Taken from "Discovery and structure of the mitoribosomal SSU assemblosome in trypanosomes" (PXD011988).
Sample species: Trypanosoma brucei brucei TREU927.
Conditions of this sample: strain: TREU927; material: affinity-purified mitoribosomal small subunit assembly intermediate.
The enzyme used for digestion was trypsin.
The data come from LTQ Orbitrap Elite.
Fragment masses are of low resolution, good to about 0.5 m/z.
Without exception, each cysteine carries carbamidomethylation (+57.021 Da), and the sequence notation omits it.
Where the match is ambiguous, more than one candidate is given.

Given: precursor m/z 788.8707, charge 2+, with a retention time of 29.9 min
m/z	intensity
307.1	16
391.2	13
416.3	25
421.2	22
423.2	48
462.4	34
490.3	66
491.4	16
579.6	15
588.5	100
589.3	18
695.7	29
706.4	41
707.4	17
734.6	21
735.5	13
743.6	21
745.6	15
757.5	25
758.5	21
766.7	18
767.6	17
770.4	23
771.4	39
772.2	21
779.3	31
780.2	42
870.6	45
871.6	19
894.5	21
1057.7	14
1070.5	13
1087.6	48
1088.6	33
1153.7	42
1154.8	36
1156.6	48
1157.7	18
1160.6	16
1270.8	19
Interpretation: RYAVPFCYVNCK (very strong)
Mods: only the fixed ones
Chemical formula: C71H105N19O18S2
Theoretical neutral mass: 1575.7326 Da
Precursor mass error: -3.7 ppm
Share of listed intensity explained: 40%
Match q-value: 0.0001
Protein: Uncharacterized protein (Tb09.160.1310, Q38FQ5)
Residues: 369-380
Stretches of unproven order: R1-A3, P5-F6, C11-K12
Labelled peaks: 307.1 is y2, 421.2 is y3, 1087.6 is y8, 391.2 is b3, 490.3 is b4, 734.6 is b6, 894.5 is b7, 1057.7 is b8, 1156.6 is b9, 1270.8 is b10, 1070.5 is y8-NH3, 462.4 is a4, 780.2 is precursor-H2O^2, 491.4 is b4 M+1, 735.5 is b6 M+1, 1088.6 is y8 M+1, 1157.7 is b9 M+1